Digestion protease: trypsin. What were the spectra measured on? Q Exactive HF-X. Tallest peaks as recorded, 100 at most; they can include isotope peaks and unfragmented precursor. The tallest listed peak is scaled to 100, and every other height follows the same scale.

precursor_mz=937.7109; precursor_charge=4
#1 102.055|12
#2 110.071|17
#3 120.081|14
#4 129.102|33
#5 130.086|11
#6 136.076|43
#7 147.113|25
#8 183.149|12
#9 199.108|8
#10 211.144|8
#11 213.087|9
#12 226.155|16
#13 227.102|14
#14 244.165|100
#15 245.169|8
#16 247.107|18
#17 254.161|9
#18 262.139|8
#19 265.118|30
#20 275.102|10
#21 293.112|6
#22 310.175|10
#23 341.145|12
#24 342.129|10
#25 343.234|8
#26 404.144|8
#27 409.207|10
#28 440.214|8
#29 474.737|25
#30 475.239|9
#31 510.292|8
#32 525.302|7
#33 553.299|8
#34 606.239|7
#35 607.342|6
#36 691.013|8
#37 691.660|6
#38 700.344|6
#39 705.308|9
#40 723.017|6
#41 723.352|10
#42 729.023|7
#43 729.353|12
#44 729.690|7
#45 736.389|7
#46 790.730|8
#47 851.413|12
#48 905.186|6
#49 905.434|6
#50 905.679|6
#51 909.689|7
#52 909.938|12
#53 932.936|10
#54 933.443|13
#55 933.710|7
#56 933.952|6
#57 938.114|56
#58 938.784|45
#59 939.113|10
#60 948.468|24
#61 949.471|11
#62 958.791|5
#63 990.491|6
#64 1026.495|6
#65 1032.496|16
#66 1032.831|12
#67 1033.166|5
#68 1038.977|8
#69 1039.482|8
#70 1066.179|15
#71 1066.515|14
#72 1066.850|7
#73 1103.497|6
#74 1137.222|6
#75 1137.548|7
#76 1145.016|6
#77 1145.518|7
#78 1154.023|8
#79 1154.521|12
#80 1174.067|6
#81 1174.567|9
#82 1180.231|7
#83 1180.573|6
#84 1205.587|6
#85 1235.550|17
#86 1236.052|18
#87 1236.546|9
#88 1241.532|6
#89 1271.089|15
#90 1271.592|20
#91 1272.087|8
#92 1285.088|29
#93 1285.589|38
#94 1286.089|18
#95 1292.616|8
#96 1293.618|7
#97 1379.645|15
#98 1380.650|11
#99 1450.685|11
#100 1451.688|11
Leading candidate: LPENVTPEEQHKVTSVDGHSLASSNTDFAFSLYK
Posterior probability: 99%
Calculated mass: 3746.8064 Da
Share of listed intensity explained: 27%
Cleavages seen: 11 of 33
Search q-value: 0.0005
Precursor neutral mass: 3746.814 Da
Stretches of unproven order: L1-P2, E3-V5, T6-S20, N25-T26, D27-F30, S31-L32
Interpreted peaks: 136.076 [immonium Y]; 129.102 [y(1)-H2O]; 147.113 [y(1)]; 110.071 [immonium H]; 1379.645 [y(12)]; 120.081 [immonium F]; 933.443 [parent-NH3^4+]; 729.353 [b(20)^3+ isotope]; 341.145 [int(PEN)]; 102.055 [immonium E]; 183.149 [a(2)]; 1380.650 [y(12) isotope]; 130.086 [y(1)-NH3]; 1451.688 [y(13) isotope]; 1450.685 [y(13)]; 310.175 [y(2)]; 211.144 [b(2)]; 440.214 [int(PENV)]; 553.299 [b(5)]; 1292.616 [y(11)]; 510.292 [y(4)]; 1293.618 [y(11) isotope]; 525.302 [a(5)]; 729.023 [b(20)^3+]; 729.690 [b(20)^3+ 2nd isotope]; 1205.587 [y(10)]; 990.491 [y(8)]